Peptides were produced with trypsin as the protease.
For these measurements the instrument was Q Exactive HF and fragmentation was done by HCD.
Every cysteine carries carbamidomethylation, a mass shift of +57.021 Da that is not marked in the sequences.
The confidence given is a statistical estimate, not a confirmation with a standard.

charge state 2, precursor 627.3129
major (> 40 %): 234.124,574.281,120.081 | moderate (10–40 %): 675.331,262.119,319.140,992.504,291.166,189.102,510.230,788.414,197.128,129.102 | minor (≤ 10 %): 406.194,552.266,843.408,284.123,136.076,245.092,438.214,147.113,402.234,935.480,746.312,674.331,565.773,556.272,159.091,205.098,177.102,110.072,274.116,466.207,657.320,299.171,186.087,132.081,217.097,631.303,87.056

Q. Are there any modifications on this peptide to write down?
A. Negative.

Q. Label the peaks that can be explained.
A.
  120.081 imm(F)
  129.102 y1-H2O
  147.113 y1
  177.102 a2
  205.098 b2
  234.124 a3
  262.119 b3
  291.166 y3
  406.194 y4
  631.303 y6
  992.504 y9

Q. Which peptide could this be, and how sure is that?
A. GFGFITPQDGSK [near certain]

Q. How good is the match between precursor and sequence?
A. Compared with the calculated m/z (627.3117), the error amounts to +1.9 ppm.